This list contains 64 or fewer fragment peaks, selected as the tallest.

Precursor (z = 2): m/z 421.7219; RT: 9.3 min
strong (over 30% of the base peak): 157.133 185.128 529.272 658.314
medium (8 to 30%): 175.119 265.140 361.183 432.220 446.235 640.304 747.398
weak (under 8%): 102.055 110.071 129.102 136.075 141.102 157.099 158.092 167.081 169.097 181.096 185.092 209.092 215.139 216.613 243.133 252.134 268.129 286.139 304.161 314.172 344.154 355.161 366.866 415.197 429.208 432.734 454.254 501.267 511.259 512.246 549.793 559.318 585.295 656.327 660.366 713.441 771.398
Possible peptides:
1) ALEPAGER, 99%
Mass error: -0.2 ppm
Intensity explained: 82%
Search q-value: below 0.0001
Organism: Akkermansia muciniphila
What each peak is: E immonium (102.06); internal PA-CO (141.10); a2 (157.13); y1-NH3 (158.09); internal PA (169.10); y1 (175.12); b2 (185.13); internal LE-CO (215.14); y4(2+) (216.61); internal LE (243.13); y5(2+) (265.14); y2 (304.16); b3 (314.17); y3-NH3 (344.15); internal EPAG (355.16); y3 (361.18); y4-NH3 (415.20); y4 (432.22); y5-H2O (511.26); y5-NH3 (512.25); y5 (529.27); y6-H2O (640.30); y6 (658.31); y7 (771.40)

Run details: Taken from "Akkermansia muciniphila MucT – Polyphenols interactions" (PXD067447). The sample analysed here came from Akkermansia muciniphila ATCC BAA-835. Sample conditions: strain: MucT (ATCC BAA-835); material: cells; medium: basal medium; treatment: vehicle control; time: 21 h. The peptides come from proteins digested with trypsin. Acquisition: HCD on Orbitrap Exploris 480.